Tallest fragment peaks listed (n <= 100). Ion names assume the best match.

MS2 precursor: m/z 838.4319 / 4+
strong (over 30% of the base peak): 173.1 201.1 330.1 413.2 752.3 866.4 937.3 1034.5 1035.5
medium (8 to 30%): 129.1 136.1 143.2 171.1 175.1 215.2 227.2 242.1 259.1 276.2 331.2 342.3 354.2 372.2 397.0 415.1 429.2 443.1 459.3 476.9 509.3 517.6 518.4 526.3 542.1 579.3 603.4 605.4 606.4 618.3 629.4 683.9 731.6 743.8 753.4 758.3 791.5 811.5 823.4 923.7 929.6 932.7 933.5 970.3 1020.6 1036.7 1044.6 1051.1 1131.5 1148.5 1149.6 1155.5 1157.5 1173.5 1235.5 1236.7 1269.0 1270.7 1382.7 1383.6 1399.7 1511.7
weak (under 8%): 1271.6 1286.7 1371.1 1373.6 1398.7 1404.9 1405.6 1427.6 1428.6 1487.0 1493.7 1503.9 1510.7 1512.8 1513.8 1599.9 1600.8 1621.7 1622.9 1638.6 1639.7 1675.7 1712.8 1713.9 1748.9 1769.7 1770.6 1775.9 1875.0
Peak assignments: 276.2: y2, 413.2: y3, 526.3: y4, 752.3: y6, 866.4: y7, 1034.5: y9, 1148.5: y10, 1235.5: y11, 618.3: y11^2, 1382.7: y12, 1510.7: y13, 1638.6: y14, 933.5: y16^2, 1269.0: y21^2, 1405.6: y24^2, 970.3: y25^3, 1511.7: y26^2, 1051.1: y27^3, 201.1: b2, 330.1: b3, 443.1: b4, 542.1: b5, 1373.6: b12, 743.8: b13^2, 1599.9: b14, 1712.8: b15, 129.1: y1-H2O, 259.1: y2-NH3, 1131.5: y10-NH3, 1493.7: y13-NH3, 1621.7: y14-NH3, 791.5: b14-H2O^2, 173.1: a2, 415.1: a4, 937.3: y8 or y24^3, 136.1: imm Y, 753.4: y6 isotope, 1035.5: y9 isotope, 1149.6: y10 isotope, 1236.7: y11 isotope, 1383.6: y12 isotope, 1600.8: b14 isotope, 1639.7: y14 isotope, 1713.9: b15 isotope
Proposed peptide: AEEIVASNPEK(ac)YLLLQQFSNPANPEIHEK (low, 50%) or anything else (low, 50%)
Observed mass: 3349.698 Da

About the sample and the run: Digestion: trypsin. Mass spectrometer Orbitrap Fusion, fragmentation HCD. Fragments were measured at unit resolution, so match them within 0.5 m/z.